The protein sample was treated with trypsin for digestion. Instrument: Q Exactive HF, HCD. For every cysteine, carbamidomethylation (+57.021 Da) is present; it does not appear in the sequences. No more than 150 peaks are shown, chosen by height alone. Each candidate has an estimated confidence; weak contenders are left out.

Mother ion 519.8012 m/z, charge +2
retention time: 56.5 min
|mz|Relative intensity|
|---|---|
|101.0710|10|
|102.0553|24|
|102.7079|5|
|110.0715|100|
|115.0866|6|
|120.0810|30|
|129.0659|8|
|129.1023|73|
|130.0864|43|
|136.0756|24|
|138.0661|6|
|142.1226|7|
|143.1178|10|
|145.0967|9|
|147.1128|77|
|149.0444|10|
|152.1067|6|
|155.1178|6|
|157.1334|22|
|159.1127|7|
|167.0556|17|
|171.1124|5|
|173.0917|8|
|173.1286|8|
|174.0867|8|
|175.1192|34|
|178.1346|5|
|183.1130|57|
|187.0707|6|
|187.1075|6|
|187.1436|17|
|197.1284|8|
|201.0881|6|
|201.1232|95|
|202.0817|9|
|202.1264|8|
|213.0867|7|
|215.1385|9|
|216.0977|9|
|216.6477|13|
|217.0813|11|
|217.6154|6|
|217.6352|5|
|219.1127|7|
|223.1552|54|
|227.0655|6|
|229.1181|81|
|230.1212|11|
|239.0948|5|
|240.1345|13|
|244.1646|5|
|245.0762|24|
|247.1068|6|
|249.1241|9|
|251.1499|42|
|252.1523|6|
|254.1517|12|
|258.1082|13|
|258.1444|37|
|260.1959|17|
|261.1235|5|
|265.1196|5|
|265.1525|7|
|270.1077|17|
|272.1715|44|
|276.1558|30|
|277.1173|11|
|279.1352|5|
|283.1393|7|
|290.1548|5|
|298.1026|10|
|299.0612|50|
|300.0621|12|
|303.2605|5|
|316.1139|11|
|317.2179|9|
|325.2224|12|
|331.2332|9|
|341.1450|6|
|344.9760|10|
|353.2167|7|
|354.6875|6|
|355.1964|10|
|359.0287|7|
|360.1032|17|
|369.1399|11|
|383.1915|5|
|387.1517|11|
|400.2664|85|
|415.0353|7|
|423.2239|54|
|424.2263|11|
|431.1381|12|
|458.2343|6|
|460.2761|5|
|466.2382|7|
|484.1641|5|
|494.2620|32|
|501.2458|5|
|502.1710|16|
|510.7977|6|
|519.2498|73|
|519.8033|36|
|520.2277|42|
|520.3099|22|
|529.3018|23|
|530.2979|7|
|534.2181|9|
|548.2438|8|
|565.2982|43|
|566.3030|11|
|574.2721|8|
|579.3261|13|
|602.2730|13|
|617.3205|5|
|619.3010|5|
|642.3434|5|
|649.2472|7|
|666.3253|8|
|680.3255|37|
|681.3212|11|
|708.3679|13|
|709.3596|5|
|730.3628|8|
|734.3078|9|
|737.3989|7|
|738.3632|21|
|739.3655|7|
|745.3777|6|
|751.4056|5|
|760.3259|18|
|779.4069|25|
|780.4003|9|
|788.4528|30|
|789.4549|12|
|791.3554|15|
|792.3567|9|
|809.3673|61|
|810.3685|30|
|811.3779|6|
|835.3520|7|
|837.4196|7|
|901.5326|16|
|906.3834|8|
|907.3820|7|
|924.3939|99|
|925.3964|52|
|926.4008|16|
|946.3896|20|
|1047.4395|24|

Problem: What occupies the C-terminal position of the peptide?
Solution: K (lysine).

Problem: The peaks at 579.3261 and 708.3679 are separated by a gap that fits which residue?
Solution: The spacing comes out at 129.0418. That corresponds to glutamate (E), residue mass 129.0426.

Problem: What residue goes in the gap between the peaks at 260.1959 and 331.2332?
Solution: The spacing of 71.0373 matches alanine (A), whose residue mass is 71.0371.

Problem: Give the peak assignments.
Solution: y1 = 147.1128, y2 = 260.1959, y3 = 331.2332, y4 = 460.2761, y7 = 788.4528, y8 = 901.5326, b2 = 251.1499, b4 = 466.2382, b5 = 579.3261, b6 = 708.3679, b6++ = 354.6875, b7 = 779.4069, y1-H2O = 129.1023, y1-NH3 = 130.0864, a2 = 223.1552, a7 = 751.4056, p-H2O++ = 510.7977, p++ = 519.8033, imm Q = 101.0710, imm E = 102.0553, imm H = 110.0715, b2 M+1 = 252.1523, p++ M+1 = 520.3099, y7 M+1 = 789.4549

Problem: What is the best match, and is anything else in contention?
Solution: HLSQLEAIK
Est. probability: 99%
Likely also present: LDEDAAFEK (2+), giving b2 = 229.1181, y2 = 276.1558, y3 = 423.2239, y4 = 494.2620, y5 = 565.2982, y6 = 680.3255, y7 = 809.3673, y8 = 924.3939